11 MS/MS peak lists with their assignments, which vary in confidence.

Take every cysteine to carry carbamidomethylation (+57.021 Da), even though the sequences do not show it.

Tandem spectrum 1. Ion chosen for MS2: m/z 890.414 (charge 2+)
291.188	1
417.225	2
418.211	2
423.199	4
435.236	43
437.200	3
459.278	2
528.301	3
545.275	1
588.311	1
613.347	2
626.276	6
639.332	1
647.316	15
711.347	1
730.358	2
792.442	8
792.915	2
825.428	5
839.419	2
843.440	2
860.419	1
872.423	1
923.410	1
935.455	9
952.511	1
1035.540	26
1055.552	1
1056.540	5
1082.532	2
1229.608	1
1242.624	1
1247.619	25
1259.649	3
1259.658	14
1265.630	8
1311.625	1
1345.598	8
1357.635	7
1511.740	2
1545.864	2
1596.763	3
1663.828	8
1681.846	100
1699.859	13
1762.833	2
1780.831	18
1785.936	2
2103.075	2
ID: LGHDPYRLT[Phospho]PDPYR - high
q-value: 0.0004
Source protein: Protein SON (SON, P18583)
Neutral mass: 1778.813 Da
Residues whose order the peaks leave open: L1-D4, P5-R7, P10-D11, P12-R14
Annotated peaks:
417.23,y3-H2O
418.21,y3-NH3
423.20,b4
435.24,y3
647.32,y5
730.36,y6-H3PO4
839.42,b7
843.44,y7-H3PO4
923.41,y7-H2O
952.51,b8
1035.54,b9-H3PO4
1247.62,b11-H3PO4
1259.65,y10-H3PO4
1345.60,b11
1357.64,y10
1511.74,y12-H3PO4

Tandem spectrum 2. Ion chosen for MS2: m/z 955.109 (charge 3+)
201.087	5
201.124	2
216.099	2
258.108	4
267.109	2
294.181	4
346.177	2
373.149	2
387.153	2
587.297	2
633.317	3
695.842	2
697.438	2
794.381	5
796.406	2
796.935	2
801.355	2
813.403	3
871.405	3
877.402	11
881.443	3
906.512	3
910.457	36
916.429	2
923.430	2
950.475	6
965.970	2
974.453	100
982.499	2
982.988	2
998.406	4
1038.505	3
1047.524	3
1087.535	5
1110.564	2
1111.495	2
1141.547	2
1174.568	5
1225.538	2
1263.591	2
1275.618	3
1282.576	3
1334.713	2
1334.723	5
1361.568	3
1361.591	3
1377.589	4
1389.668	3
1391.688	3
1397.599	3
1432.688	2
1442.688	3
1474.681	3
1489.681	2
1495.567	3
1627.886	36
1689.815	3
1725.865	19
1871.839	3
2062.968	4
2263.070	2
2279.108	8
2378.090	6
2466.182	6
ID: LSYPPHSVS[Phospho]PTDINTSLPPM[Oxidation]SSFHR - high
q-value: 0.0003
Source protein: Transcription factor 12 (TCF12, Q99081)
Neutral mass: 2862.305 Da
Residues whose order the peaks leave open: L1-S2, Y3-V8, S9-D12, P19-M20, S21-R25
Annotated peaks:
201.12,b2
216.10,internal NT
346.18,b3-H2O
633.32,y5
813.40,y7-CH4SO
877.40,y7
881.44,b8
910.46,y8-CH4SO
950.48,b9-H3PO4
974.45,y8
1047.52,b10-H3PO4
1087.54,y9
1110.56,y10-CH4SO
1174.57,y10
1263.59,b12-H3PO4
1275.62,y11
1361.57,b12
1389.67,y12
1474.68,b13
1871.84,b17-H2O

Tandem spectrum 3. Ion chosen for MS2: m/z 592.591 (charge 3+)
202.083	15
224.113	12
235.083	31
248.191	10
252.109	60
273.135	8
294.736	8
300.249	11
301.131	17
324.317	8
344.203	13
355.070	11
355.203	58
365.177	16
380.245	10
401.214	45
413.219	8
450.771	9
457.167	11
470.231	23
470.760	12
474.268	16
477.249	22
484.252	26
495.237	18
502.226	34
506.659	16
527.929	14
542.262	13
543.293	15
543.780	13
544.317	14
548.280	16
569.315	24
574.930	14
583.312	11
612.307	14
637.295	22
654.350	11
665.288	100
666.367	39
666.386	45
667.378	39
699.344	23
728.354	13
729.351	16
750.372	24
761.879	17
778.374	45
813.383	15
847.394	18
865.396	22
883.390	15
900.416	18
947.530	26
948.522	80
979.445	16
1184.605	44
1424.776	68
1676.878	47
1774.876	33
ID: REESYLSNSQT[Phospho]PER - high
Source protein: HAUS augmin-like complex subunit 6 (HAUS6, Q7Z4H7)
Neutral mass: 1774.751 Da
Residues whose order the peaks leave open: R1-S4, S9-T11, P12-R14
Annotated peaks:
401.21,y3
484.25,y4-H3PO4
502.23,b4
612.31,y5-H3PO4
637.30,a5
665.29,b5
699.34,y6-H3PO4
750.37,a6
778.37,b6
813.38,y7-H3PO4
847.39,b7-H2O
865.40,b7
900.42,y8-H3PO4
979.45,b8

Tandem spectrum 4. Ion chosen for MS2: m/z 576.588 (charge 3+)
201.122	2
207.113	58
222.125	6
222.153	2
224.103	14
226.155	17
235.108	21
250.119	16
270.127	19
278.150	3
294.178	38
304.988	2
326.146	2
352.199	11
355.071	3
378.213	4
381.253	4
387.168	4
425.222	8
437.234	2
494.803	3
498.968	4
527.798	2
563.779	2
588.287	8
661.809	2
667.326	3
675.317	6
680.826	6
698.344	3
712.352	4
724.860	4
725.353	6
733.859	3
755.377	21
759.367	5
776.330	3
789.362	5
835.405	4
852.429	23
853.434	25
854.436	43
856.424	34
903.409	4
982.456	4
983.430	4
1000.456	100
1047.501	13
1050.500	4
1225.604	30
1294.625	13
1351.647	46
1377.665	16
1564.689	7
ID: YATS[Phospho]PKPNNSYMFK - high; else YAT[Phospho]SPKPNNSYMFK - very low
The peaks do not settle the modification site.
Source protein: Protein FAM117B (FAM117B, Q6P1L5)
Neutral mass: 1726.742 Da
Residues whose order the peaks leave open: T3-S4, P5-K6, F13-K14
Annotated peaks under the best match:
207.11,a2
226.16,internal PK
235.11,b2
294.18,y2
326.15,internal PNN
425.22,y3
588.29,y4
675.32,y5
698.34,y12-H3PO4^2
733.86,y13-H3PO4^2
789.36,y6
903.41,y7
983.43,y8-NH3
1000.46,y8
1225.60,y10
1294.63,y11-H3PO4
1564.69,y13

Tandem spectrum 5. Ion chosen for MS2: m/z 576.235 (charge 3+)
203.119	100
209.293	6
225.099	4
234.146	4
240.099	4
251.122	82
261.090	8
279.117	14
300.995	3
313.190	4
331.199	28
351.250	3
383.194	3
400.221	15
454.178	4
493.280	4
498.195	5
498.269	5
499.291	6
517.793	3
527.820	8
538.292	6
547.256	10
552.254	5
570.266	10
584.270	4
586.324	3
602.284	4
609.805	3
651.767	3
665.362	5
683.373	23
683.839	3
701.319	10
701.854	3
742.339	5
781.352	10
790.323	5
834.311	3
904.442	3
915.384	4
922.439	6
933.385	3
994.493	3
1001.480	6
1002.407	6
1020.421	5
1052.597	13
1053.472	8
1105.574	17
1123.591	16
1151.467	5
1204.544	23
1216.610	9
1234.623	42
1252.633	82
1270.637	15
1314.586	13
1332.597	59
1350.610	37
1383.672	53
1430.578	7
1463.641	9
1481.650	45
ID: FMEQSRS[Phospho]PSVS[Phospho]PSK - moderate; else FMEQS[Phospho]RSPSVS[Phospho]PSK - very low
The peaks do not settle the modification site.
Source protein: Syndetin (VPS50, Q96JG6)
Neutral mass: 1725.683 Da
Annotated peaks under the best match:
234.15,y2
251.12,a2
279.12,b2
313.19,y3-H2O
331.20,y3
400.22,y4-H3PO4
498.20,y4
499.29,y5-H3PO4
547.26,y10-H3PO4^2
586.32,y6-H3PO4
651.77,y11-NH3^2
683.37,y7-H3PO4
781.35,y7
790.32,y13^2
1350.61,y12-H3PO4
1430.58,y12-H2O
1481.65,y13-H3PO4

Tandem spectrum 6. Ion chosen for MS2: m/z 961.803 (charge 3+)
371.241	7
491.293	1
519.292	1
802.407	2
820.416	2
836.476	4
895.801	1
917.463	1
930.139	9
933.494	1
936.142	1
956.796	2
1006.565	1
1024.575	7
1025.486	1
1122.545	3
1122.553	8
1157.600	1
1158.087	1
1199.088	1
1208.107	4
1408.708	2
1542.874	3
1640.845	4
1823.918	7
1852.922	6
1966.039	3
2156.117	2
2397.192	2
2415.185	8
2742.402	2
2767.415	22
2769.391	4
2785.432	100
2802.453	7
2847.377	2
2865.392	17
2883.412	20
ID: ELTNRHS[Phospho]LPFSLPSQMEPRPDVPR - very low; else ELT[Phospho]NRHSLPFSLPSQMEPRPDVPR - very low; else ELTNRHSLPFS[Phospho]LPSQMEPRPDVPR - very low
The peaks do not settle the modification site.
Neutral mass: 2882.387 Da
Annotated peaks under the best match:
371.24,y3
820.42,b7-H3PO4
836.48,y7
933.49,b8-H3PO4
1208.11,b21-H3PO4^2
1408.71,y12
1852.92,y16
1966.04,y17
2415.19,b21-H3PO4
2883.41,p

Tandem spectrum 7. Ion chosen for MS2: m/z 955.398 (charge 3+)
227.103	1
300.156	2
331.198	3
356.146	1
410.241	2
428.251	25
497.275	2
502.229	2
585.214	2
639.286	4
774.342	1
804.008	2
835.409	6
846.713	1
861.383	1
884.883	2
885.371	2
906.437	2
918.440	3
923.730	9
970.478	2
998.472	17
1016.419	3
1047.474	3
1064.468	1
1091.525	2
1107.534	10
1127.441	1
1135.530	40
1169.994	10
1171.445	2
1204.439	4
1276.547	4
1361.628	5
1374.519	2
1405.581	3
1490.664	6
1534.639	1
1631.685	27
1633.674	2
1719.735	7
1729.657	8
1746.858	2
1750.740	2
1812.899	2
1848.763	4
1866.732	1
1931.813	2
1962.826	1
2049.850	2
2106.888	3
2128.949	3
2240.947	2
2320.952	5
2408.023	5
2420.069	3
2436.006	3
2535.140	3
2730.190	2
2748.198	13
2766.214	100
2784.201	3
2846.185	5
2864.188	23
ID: TEDRHPVYHPEEGGDEGGSGYS[Phospho]PPSK - high
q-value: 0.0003
Source protein: Centrosomal protein of 152 kDa (CEP152, O94986)
Neutral mass: 2863.172 Da
Residues whose order the peaks leave open: T1-R4, P6-V7, P10-E11, G14-D15, Y21-S22, P24-K26
Annotated peaks:
227.10,internal PE
331.20,y3
356.15,internal PEE
410.24,y4-H2O
428.25,y4
497.28,y5-H3PO4
502.23,b4
585.21,internal PEEGGD
639.29,b5
774.34,b13^2
835.41,b7
884.88,y18-H3PO4^2
918.44,y10-H3PO4
970.48,a8
998.47,b8
1016.42,y10
1047.47,y11-H3PO4
1064.47,y21-H3PO4^2
1107.53,a9
1127.44,y11-H2O
1135.53,b9
1169.99,b22-H3PO4^2
1276.55,y14-H3PO4
1361.63,b11
1374.52,y14
1405.58,y15-H3PO4
1490.66,b12
1534.64,y16-H3PO4
1631.69,y17-H3PO4
1719.74,b15
1729.66,y17
1848.76,b16
1866.73,y18
1931.81,y19-H3PO4
1962.83,b18
2049.85,b19
2106.89,b20
2436.01,b23-H3PO4
2864.19,p

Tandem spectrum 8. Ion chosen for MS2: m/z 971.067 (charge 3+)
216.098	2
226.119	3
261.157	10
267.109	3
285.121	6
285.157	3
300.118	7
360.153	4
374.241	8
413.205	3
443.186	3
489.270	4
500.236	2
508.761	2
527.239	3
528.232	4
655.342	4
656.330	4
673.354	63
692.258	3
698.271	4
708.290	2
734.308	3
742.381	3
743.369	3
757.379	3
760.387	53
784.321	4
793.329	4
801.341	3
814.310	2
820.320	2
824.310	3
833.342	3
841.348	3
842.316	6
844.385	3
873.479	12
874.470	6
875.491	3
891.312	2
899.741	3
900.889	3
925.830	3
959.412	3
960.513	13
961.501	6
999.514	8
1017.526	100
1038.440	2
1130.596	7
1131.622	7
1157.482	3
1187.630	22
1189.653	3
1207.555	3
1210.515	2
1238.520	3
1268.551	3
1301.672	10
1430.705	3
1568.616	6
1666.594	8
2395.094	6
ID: SSQGTES[Phospho]GKDS[Phospho]EQENGLGSLSPSDLNK - low; else SSQGT[Phospho]ESGKDS[Phospho]EQENGLGSLSPSDLNK - very low; else SS[Phospho]QGTESGKDS[Phospho]EQENGLGSLSPSDLNK - very low
The peaks do not settle the modification site.
Source protein: Telomerase-binding protein EST1A (SMG6, Q86US8)
Neutral mass: 2910.179 Da
Annotated peaks under the best match:
216.10,internal SQ
261.16,y2
285.12,b3-H2O
285.16,internal NGL
300.12,internal PSD
360.15,b4
374.24,y3
413.21,internal PSDL
443.19,b5-H2O
489.27,y4
655.34,y6-H2O
656.33,y6-NH3
673.35,y6
692.26,b13-H3PO4^2
742.38,y7-H2O
743.37,y7-NH3
760.39,y7
842.32,b16-H3PO4^2
844.39,b9-H3PO4
873.48,y8
891.31,b16^2
959.41,b10-H3PO4
960.51,y9
999.51,y10-H2O
1017.53,y10
1130.60,y11
1187.63,y12
1301.67,y13
1430.71,y14

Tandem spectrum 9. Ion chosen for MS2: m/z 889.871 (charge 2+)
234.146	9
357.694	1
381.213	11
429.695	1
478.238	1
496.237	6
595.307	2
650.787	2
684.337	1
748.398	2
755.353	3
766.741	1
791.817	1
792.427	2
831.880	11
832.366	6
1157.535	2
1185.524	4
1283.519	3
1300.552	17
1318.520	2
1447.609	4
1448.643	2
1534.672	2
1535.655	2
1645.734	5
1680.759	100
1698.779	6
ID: GNGSGGSRENS[Phospho]TVDFSK - very low; else GNGSGGS[Phospho]RENSTVDFSK - very low; else GNGS[Phospho]GGSRENSTVDFSK - very low; else GNGSGGSRENST[Phospho]VDFSK - very low
The peaks do not settle the modification site.
Source protein: Sodium bicarbonate cotransporter 3 (SLC4A7, Q9Y6M7)
Neutral mass: 1777.727 Da
Annotated peaks under the best match:
234.15,y2
381.21,y3
478.24,y4-H2O
496.24,y4
595.31,y5
650.79,b14-H3PO4^2
755.35,y15-H3PO4^2
1185.52,b13-H3PO4
1283.52,b13
1300.55,b14-H3PO4
1447.61,b15-H3PO4
1534.67,b16-H3PO4

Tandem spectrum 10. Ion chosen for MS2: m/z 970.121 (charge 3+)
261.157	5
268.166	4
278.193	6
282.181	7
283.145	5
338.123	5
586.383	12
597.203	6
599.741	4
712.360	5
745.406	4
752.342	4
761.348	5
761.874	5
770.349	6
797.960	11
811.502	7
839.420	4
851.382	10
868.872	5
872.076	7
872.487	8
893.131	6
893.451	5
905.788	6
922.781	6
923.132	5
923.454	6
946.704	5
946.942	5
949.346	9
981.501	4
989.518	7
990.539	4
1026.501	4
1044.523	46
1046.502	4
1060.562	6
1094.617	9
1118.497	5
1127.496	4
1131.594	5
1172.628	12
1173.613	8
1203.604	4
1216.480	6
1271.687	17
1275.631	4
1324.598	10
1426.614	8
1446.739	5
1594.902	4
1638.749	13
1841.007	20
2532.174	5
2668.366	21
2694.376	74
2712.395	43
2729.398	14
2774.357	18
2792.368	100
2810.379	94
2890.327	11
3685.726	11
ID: RT[Phospho]GSDHTNPTS[Phospho]PLLVKPSDLLEENK - low; else RTGS[Phospho]DHTNPTS[Phospho]PLLVKPSDLLEENK - very low; else RT[Phospho]GSDHTNPT[Phospho]SPLLVKPSDLLEENK - very low
The peaks do not settle the modification site.
Source protein: RalBP1-associated Eps domain-containing protein 1 (REPS1, Q96D71)
Neutral mass: 2907.341 Da
Annotated peaks under the best match:
261.16,y2
338.12,b2
597.20,b5
745.41,y6
770.35,b14-H3PO4^2
797.96,y14^2
851.38,b8-H3PO4
868.87,b15^2
923.45,y16-NH3^2
949.35,b8
1026.50,y9-H2O
1044.52,y9
1172.63,y10
1216.48,b11-H3PO4
1271.69,y11
1275.63,b23-H3PO4^2
1324.60,b23^2
1426.61,b13-H3PO4
1594.90,y14
1638.75,b15-H3PO4

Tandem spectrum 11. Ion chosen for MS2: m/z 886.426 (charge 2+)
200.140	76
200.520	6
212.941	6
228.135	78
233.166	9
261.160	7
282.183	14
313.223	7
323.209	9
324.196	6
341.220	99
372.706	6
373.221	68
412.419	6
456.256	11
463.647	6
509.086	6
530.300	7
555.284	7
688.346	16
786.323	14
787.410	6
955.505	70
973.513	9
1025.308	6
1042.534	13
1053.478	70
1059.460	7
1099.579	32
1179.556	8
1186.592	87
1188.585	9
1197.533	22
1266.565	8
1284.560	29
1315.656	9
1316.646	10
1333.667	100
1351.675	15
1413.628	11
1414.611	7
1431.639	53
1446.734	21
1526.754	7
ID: NLLFSGSPAVTMT[Phospho]PTR - high
Source protein: Rho GTPase-activating protein 19 (ARHGAP19, Q14CB8)
Neutral mass: 1770.837 Da
Residues whose order the peaks leave open: N1-L2, G6-S7, P8-V10, T11-T13, P14-R16
Annotated peaks:
200.14,a2
228.14,b2
233.17,internal LF-CO
261.16,internal LF
313.22,a3
323.21,b3-H2O
324.20,b3-NH3
341.22,b3
373.22,y3
456.26,y4-H3PO4
688.35,y6-H3PO4
786.32,y6
787.41,y7-H3PO4
955.51,y9-H3PO4
1042.53,y10-H3PO4
1053.48,y9
1186.59,y12-H3PO4
1197.53,y11
1266.57,y12-H2O
1284.56,y12
1333.67,y13-H3PO4
1413.63,y13-H2O
1414.61,y13-NH3
1431.64,y13
1446.73,y14-H3PO4

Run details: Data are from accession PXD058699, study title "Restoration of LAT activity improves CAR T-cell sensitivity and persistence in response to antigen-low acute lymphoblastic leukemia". The specimen is from Homo sapiens. SDS/TCEP lysis, SP3 digestion with Lys-C/trypsin, TiO2 then Fe-NTA phosphopeptide enrichment, high-pH C18 fractionation into 12 concatenated fractions; SILAC (light/medium/heavy) analysed on Q Exactive HF-X. The proteins were cleaved with trypsin. Instrument for these spectra: Q Exactive HF-X. These are deconvoluted peaks, so an ion of higher charge, the precursor included, can appear at its 1+ m/z.